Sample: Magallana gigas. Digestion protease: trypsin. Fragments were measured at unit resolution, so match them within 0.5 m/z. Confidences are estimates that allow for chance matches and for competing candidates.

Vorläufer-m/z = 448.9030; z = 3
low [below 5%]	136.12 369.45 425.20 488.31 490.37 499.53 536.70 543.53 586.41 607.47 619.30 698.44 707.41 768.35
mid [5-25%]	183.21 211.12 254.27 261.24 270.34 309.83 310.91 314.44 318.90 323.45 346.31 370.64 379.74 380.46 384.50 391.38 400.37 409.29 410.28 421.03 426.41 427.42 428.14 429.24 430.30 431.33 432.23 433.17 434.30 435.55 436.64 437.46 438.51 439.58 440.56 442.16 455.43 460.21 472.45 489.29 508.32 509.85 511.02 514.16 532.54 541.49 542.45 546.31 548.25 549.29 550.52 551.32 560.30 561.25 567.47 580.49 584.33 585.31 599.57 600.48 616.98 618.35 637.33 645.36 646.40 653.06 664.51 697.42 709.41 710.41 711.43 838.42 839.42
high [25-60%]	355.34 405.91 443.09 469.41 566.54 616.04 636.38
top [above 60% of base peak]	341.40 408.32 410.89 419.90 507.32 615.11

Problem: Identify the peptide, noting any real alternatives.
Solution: LREFYEVFNK
ID confidence: 99%

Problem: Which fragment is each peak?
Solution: [(261.24, "y2"), (408.32, "y3"), (507.32, "y4"), (254.27, "y4^2+"), (636.38, "y5"), (318.90, "y5^2+"), (400.37, "y6^2+"), (270.34, "b2"), (546.31, "b4"), (709.41, "b5"), (355.34, "b5^2+"), (838.42, "b6"), (419.90, "b6^2+"), (469.41, "b7^2+"), (489.29, "y4-H2O"), (410.89, "b6-H2O^2+"), (443.09, "prec-H2O^3+"), (136.12, "imm(Y)"), (409.29, "y3 isotope"), (508.32, "y4 isotope"), (637.33, "y5 isotope"), (710.41, "b5 isotope"), (839.42, "b6 isotope")]

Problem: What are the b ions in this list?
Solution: b2, b4, b5, b6 and b7.

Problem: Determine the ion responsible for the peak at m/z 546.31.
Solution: You are looking at b4 at m/z 546.31, which corresponds to the first 4 residues (LREF), charge 1+.

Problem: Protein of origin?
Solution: W2 domain-containing protein (A0A8W8N441), residues 160 to 169.

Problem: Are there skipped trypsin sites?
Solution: 1 left uncut: after R2.